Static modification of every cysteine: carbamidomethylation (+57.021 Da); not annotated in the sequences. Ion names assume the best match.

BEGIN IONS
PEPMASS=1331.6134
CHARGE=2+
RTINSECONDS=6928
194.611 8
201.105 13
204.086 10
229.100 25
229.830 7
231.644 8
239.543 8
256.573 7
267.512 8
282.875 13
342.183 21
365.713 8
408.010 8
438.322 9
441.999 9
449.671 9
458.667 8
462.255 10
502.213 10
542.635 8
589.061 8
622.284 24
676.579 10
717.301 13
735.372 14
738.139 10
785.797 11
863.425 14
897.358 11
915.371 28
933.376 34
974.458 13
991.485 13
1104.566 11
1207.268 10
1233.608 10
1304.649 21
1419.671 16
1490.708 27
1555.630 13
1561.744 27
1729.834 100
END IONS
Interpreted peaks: 462.255 (y4), 622.284 (y5 +C), 735.372 (y6 +L), 863.425 (y7 +Q), 991.485 (y8 +Q), 1104.566 (y9 +I), 1233.608 (y10 +E), 1304.649 (y11 +A), 1419.671 (y12 +D), 1490.708 (y13 +A), 1561.744 (y14 +A), 1729.834 (y16 +PA), 229.100 (b2 +PM), 342.183 (b3 +L), 502.213 (b4 +C), 717.301 (b7 +GGT), 933.376 (b9 +SE), 974.458 (y8-NH3), 915.371 (b9-H2O), 201.105 (a2)
First choice: PMLCGGTSEPAAADAEIQQLCDTVK (99%)
Calculated mass: 2661.2084 Da; Error: +1.4 ppm; Intensity explained: 68%; Protein match: Cystatin-B (LOC115570104, A0A671WCN9); Residues: 2-26; Protein's organism: Sparus aurata; Neutral mass: 2661.212 Da; Order not shown by the fragments: P1-M2, G5-T7, S8-E9, P10-A11, D22-K25

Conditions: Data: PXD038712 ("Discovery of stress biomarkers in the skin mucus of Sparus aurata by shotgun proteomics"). Origin (species): Sparus aurata. Experimental condition: material: skin mucus; treatment: hypoxia. Protease for the digest: trypsin. Mass spectrometer used: Q Exactive.